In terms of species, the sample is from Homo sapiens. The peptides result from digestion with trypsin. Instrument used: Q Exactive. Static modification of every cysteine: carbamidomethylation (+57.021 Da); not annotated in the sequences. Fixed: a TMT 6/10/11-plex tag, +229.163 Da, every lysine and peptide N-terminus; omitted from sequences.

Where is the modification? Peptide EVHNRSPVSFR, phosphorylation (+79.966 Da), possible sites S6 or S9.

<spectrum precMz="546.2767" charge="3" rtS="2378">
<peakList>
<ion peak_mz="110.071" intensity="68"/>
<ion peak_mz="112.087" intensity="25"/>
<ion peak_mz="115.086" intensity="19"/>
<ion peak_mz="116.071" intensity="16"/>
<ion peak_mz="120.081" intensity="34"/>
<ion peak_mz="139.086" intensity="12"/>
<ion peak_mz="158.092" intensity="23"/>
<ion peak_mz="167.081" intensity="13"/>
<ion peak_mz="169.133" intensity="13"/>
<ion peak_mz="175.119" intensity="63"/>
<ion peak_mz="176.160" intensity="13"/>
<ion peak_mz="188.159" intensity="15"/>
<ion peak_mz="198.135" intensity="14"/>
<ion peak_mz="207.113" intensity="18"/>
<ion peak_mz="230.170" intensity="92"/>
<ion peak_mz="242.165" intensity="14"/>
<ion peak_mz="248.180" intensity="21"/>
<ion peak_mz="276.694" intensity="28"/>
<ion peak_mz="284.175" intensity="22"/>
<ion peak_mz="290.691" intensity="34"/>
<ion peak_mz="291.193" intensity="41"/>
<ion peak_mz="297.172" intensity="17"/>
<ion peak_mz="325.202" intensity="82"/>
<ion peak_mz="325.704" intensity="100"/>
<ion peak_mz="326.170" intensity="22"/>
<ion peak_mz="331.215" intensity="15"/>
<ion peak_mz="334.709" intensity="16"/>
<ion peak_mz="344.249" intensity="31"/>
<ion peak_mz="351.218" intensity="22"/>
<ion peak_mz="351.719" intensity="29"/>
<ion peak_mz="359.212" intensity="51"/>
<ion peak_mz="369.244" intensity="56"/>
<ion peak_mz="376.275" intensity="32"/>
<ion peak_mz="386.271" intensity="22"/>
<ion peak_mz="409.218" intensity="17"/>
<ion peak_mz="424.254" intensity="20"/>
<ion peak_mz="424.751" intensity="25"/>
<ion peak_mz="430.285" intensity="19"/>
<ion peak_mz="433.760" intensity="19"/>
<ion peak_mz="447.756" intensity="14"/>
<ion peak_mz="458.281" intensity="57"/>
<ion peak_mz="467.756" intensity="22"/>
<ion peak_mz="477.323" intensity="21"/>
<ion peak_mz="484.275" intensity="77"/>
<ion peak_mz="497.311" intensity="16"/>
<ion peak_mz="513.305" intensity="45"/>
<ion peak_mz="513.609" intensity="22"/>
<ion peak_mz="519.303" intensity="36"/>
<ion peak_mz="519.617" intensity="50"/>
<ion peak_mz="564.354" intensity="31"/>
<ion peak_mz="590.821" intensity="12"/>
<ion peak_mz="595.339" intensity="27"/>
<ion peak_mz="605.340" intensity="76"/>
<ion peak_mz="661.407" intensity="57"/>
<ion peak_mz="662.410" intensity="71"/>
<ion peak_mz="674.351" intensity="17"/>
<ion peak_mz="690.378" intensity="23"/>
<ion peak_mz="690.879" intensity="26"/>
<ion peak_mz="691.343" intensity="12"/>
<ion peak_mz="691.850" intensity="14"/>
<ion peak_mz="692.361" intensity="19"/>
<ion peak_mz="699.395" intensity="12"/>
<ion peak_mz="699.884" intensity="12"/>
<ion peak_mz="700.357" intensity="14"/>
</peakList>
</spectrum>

The modification sits at S6, so the peptide is EVHNRS(ph)PVSFR. Checked against y3 at 409.218 and y5 at 605.340: S6 fits, no fit for S9.

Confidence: almost certain
Ions assigned:
110.071 imm. H
112.087 imm. R-NH3
120.081 imm. F
158.092 y1-NH3
175.119 y1
230.170 whole tag
331.215 a1
359.212 b1
409.218 y3
430.285 a2
458.281 b2
467.756 b6-H3PO4(2+)
590.821 y10-H3PO4(2+)
595.339 b3
605.340 y5
692.361 b4-NH3